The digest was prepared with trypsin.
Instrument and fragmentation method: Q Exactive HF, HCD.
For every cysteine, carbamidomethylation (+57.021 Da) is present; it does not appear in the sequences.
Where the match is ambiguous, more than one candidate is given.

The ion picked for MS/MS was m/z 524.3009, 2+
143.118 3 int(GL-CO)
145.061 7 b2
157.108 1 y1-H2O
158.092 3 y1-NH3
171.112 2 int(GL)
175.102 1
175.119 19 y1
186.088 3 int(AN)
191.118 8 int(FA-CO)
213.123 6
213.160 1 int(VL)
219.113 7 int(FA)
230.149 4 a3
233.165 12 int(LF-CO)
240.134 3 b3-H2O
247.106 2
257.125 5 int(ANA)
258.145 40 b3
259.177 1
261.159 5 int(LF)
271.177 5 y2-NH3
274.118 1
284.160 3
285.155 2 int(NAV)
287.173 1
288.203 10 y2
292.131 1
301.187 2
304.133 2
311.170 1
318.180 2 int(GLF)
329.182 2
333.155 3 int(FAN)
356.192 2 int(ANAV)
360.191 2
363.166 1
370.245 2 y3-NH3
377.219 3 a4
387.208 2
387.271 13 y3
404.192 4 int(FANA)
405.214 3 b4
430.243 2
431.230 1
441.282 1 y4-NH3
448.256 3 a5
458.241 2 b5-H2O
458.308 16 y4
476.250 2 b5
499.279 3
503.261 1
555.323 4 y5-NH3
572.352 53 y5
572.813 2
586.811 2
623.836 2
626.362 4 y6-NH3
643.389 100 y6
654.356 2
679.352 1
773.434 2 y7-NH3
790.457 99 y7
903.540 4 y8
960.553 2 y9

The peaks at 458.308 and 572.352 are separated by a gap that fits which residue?
A difference of 114.044 is observed; it matches asparagine (N), residue mass 114.043.

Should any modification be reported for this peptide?
No.

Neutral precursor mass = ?
A neutral mass of 1046.587 Da follows from (m/z − 1.00728) × 2.

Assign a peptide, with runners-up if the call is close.
SGLFANAVLR
Probability: 99%
Close rivals: nothing close

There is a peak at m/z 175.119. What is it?
m/z 175.119 represents y1, namely the last residue (R), charge 1+.

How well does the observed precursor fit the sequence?
The mass error is 0.0 ppm, as the calculated m/z is 524.3009.

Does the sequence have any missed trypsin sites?
It has none.